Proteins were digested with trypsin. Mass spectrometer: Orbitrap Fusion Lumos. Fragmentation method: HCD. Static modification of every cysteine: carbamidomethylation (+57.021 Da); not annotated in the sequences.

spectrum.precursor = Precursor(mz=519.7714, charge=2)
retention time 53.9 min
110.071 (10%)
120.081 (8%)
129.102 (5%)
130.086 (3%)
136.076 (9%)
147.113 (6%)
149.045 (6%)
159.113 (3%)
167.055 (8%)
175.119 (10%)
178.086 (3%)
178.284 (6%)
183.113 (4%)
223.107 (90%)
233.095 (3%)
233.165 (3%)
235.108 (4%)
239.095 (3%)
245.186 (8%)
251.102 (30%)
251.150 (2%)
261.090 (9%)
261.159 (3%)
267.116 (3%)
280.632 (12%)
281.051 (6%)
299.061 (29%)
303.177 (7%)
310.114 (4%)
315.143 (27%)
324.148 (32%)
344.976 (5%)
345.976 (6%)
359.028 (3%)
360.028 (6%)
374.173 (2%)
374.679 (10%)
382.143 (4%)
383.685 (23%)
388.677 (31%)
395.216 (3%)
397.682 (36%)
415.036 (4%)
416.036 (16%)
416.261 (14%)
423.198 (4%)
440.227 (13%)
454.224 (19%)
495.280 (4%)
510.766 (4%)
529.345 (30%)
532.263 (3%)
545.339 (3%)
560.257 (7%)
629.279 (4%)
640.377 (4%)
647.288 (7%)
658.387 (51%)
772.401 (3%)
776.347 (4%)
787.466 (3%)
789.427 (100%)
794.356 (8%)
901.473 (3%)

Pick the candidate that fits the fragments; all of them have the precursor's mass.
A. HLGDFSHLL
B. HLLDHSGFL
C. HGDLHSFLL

HGDLHSFLL, option C.

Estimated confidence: firm, 99%
Fragment annotation: 245.186: y2; 901.473: y8; 310.114: b3; 423.198: b4; 560.257: b5; 280.632: b5²⁺; 647.288: b6; 324.148: b6²⁺; 794.356: b7; 397.682: b7²⁺; 454.224: b8²⁺; 629.279: b6-H2O; 315.143: b6-H2O²⁺; 776.347: b7-H2O; 388.677: b7-H2O²⁺; 532.263: a5; 510.766: precursor-H2O²⁺; 110.071: immonium H; 120.081: immonium F